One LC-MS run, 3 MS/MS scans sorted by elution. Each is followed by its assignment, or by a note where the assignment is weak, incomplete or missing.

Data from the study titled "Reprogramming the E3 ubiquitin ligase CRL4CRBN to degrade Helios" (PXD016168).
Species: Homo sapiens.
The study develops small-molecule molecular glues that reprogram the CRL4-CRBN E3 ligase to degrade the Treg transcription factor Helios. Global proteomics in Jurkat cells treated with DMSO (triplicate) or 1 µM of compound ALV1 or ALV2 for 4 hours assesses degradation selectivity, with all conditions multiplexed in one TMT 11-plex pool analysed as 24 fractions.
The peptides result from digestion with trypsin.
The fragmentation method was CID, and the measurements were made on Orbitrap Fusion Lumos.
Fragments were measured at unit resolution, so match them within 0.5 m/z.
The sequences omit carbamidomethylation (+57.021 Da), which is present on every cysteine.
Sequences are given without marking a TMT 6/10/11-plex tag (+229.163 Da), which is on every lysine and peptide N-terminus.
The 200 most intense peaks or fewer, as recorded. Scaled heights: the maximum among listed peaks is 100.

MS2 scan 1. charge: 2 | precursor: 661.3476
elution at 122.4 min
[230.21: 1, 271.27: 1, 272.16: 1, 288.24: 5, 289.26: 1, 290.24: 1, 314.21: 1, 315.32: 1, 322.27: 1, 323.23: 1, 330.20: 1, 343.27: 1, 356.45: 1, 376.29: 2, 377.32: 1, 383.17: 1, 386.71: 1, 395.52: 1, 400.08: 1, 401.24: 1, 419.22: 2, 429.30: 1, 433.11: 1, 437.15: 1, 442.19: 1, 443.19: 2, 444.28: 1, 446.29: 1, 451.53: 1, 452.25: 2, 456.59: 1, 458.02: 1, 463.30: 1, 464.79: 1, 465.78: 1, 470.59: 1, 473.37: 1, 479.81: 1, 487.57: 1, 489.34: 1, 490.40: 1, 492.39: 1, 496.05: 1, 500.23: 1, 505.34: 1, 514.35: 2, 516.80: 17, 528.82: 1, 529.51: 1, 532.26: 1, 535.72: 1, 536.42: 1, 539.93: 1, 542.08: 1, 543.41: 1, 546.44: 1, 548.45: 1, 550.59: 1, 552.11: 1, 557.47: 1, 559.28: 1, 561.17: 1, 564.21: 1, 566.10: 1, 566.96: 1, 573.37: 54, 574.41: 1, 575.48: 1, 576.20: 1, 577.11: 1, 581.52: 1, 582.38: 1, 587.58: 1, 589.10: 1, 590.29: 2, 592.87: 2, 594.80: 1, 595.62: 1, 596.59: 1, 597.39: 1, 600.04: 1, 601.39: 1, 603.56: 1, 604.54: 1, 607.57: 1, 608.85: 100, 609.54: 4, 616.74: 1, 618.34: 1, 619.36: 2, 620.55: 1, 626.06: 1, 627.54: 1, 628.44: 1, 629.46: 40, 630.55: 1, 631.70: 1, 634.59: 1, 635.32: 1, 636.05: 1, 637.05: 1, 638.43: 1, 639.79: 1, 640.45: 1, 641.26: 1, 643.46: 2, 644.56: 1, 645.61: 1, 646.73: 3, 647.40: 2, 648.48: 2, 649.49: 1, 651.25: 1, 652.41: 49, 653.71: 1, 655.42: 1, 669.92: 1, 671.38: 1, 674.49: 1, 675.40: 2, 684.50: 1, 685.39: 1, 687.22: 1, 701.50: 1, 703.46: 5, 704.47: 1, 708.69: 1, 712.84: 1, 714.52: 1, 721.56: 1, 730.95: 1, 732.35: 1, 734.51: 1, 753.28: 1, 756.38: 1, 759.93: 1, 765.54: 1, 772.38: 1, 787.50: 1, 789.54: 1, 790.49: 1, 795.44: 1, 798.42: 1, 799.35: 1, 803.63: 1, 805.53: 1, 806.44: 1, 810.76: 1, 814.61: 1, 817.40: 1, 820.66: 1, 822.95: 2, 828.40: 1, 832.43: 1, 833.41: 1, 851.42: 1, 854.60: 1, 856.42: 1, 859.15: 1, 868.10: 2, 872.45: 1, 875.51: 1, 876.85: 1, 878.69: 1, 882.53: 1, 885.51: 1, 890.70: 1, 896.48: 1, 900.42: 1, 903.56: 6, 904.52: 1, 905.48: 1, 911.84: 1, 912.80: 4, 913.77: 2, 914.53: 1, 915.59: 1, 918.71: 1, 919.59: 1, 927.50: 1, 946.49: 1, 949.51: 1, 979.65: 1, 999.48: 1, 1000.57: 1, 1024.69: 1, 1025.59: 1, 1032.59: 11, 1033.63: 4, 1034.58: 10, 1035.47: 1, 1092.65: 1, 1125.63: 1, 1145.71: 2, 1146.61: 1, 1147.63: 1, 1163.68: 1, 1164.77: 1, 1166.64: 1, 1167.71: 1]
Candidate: CEAISIEIAS
Probability correct: 95%
Calculated monoisotopic mass: 1320.6798 Da
Mass error: +0.6 ppm
Neutral mass: 1320.681 Da
Explained peaks: 419.22: y4, 652.41: p-H2O++, 703.46: b4, 704.47: b4 M+1, 903.56: b6, 904.52: b6 M+1, 1032.59: b7, 1033.63: b7 M+1, 1145.71: b8, 1146.61: b8 M+1

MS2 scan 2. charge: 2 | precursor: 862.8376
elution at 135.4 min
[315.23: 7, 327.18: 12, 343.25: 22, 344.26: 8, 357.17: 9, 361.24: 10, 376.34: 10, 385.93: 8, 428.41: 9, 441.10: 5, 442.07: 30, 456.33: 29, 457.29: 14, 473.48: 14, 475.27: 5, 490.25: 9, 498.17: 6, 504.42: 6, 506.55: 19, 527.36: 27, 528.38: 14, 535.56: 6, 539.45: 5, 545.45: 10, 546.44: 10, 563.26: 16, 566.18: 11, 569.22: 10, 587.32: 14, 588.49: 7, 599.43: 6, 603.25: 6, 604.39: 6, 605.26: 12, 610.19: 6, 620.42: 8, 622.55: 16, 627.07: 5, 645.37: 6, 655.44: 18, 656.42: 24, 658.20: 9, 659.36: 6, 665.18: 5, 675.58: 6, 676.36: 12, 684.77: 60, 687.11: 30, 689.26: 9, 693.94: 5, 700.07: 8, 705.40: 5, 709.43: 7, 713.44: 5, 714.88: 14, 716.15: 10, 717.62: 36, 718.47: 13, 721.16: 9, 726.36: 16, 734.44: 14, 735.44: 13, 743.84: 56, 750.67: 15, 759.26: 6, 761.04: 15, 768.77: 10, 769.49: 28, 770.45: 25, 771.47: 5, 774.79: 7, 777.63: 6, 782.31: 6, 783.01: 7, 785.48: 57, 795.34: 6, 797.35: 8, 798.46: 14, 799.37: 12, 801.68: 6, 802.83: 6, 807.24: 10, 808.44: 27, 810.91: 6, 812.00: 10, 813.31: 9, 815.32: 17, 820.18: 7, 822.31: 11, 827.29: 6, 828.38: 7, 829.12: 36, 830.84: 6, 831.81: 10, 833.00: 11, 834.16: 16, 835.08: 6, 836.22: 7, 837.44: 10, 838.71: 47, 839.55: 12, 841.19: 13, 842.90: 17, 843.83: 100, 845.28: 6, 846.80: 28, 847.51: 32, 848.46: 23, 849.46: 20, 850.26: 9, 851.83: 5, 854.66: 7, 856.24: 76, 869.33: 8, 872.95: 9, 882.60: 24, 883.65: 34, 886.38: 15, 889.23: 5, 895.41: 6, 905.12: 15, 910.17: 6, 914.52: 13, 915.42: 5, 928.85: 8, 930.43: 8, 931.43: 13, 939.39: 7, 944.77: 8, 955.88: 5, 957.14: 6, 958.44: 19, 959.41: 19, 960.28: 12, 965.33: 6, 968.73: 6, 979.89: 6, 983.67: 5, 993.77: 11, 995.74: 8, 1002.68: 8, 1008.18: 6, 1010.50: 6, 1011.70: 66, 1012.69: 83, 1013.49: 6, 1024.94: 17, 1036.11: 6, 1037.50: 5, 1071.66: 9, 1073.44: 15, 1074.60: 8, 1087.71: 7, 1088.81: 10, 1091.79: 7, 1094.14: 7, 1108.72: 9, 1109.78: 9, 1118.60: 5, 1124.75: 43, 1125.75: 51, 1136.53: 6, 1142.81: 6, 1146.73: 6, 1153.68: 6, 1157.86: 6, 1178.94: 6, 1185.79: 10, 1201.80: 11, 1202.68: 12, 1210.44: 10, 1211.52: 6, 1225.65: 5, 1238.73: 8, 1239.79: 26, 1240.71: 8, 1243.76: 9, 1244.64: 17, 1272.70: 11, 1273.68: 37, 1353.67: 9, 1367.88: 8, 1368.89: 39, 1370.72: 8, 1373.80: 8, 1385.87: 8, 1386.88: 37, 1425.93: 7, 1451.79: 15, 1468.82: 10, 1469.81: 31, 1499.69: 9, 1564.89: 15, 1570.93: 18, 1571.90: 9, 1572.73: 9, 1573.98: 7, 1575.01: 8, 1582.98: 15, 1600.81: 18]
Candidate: no reliable match
Neutral mass: 1723.661 Da

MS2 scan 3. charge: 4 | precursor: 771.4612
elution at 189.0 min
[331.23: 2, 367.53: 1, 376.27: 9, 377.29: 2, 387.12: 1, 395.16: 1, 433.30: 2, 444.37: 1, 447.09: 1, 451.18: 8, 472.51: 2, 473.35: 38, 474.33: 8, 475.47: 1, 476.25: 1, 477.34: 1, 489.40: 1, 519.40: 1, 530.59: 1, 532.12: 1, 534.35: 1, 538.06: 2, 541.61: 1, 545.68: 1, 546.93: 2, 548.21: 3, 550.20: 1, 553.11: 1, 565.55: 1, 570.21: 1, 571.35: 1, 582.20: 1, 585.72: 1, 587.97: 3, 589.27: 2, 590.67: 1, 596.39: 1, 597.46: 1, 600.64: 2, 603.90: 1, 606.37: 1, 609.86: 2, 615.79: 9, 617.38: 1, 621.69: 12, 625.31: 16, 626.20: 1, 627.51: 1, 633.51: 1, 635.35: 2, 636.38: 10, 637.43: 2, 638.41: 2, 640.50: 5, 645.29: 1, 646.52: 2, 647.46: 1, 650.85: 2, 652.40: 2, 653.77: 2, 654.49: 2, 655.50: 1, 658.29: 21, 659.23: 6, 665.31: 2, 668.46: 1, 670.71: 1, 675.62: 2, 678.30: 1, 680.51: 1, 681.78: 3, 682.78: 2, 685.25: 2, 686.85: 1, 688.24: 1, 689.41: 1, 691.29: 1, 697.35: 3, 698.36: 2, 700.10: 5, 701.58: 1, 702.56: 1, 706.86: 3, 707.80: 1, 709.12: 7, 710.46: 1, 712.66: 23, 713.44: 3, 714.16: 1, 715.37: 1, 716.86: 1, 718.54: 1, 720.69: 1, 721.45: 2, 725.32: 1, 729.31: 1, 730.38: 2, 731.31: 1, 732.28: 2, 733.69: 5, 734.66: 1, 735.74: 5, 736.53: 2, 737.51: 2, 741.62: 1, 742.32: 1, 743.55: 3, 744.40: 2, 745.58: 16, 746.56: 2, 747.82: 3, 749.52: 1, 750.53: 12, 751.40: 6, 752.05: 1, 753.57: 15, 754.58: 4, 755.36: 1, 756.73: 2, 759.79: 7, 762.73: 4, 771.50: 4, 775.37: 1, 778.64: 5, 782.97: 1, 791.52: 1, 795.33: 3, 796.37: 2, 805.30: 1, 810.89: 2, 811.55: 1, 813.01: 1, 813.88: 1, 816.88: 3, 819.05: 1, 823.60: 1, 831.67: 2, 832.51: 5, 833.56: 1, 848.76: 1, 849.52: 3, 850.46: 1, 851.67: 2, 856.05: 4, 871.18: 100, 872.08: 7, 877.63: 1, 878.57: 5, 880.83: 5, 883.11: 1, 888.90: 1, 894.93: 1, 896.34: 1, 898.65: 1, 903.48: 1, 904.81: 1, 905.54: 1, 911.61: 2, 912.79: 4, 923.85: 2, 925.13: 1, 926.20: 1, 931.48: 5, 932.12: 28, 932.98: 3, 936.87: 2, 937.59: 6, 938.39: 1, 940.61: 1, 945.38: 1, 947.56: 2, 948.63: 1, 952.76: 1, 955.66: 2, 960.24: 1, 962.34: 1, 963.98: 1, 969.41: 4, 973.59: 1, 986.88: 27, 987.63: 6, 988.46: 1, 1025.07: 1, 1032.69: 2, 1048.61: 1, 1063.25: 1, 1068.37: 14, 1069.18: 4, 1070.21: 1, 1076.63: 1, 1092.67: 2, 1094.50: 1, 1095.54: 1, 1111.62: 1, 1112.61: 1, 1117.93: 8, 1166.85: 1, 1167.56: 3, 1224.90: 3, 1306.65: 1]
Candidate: unknown
Neutral mass: 3081.816 Da